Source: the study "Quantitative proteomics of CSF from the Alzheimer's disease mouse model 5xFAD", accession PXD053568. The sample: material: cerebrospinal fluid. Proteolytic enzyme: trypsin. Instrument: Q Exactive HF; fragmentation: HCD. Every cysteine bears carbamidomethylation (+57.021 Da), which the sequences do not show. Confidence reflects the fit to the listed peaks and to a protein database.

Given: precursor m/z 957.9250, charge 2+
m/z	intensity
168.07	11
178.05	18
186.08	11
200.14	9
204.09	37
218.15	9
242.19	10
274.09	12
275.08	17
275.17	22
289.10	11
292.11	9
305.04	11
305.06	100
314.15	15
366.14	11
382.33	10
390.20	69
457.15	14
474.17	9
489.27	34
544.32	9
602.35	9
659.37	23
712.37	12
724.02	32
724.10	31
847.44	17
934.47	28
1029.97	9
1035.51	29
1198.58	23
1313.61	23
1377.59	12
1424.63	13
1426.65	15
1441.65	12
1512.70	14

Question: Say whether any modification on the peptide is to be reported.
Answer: Yes, report deamidation on N16.

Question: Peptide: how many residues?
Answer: Peptide length = 19 residues.

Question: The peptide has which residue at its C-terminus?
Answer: Lysine (K)

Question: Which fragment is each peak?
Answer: y2 +AK at 218.15; y3 +G at 275.17; y4 +N(deam) at 390.20; y5 +V at 489.27; y6 +I at 602.35; y7 +G at 659.37; y9 +GM at 847.44; y10 +S at 934.47; y11 +T at 1035.51; y12 +Y at 1198.58; y13 +D at 1313.61; y14 +Q at 1441.65; y15 +A at 1512.70; b3 +GGC at 275.08; b5 +QA at 474.17; y2-H2O at 200.14; y14-NH3 at 1424.63; b5-NH3 at 457.15; int CQ at 289.10

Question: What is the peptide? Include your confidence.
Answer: GGCQAQDYTSGMGIVN(deam)GAK (0.99)

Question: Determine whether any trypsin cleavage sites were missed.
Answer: No missed cleavages.

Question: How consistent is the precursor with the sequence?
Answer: From the calculated m/z, 957.9197, an error of +5.6 ppm follows.